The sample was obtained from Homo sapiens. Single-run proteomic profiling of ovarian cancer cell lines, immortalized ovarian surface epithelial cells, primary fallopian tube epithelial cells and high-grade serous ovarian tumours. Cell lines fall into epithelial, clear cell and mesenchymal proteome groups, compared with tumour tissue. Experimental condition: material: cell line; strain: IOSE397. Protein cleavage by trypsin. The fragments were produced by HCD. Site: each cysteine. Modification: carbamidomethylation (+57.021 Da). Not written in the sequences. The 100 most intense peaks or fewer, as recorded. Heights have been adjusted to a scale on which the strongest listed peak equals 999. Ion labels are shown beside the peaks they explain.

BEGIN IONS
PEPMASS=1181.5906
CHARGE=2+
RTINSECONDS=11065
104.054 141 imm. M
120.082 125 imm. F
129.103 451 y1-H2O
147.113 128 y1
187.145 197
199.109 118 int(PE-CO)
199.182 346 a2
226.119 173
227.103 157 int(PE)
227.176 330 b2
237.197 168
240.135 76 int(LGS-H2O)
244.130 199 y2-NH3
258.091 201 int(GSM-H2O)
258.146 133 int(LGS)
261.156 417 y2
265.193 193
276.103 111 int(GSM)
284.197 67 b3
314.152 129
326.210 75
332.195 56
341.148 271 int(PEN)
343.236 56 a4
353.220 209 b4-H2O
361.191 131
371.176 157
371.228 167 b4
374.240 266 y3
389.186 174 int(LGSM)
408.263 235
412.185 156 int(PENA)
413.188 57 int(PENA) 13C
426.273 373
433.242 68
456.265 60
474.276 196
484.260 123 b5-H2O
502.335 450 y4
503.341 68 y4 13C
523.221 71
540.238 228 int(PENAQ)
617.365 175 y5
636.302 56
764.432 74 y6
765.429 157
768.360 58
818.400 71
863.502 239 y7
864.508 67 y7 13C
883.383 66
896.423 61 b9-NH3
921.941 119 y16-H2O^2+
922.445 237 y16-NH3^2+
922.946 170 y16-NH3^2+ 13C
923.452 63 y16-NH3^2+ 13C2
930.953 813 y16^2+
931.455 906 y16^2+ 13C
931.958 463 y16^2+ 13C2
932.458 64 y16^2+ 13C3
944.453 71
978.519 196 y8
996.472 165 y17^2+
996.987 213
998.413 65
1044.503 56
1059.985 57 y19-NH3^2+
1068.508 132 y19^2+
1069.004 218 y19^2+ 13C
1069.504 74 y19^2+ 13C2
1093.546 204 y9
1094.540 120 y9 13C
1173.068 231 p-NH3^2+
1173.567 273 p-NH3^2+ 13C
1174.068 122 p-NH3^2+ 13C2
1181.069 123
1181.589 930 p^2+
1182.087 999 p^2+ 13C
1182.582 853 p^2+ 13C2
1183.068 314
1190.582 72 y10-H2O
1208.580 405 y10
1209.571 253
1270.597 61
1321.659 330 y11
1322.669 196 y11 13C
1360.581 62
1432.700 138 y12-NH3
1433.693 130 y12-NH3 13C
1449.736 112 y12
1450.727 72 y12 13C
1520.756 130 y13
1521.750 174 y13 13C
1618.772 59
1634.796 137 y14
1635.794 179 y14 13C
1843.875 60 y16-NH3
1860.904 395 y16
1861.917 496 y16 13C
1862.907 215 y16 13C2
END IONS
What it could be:
1) LLGSMPENAQIDDDVFDKINK - very high, 99%
Elemental formula: C102H164N26O36S; Theoretical neutral mass: 2361.1522 Da; Error: +6.1 ppm; Intensity explained: 81%; Backbone bonds with an ion: 18 of 20; Source protein: Condensin complex subunit 3 (NCAPG, Q9BPX3); Order not fixed by the main ion series: P6-E7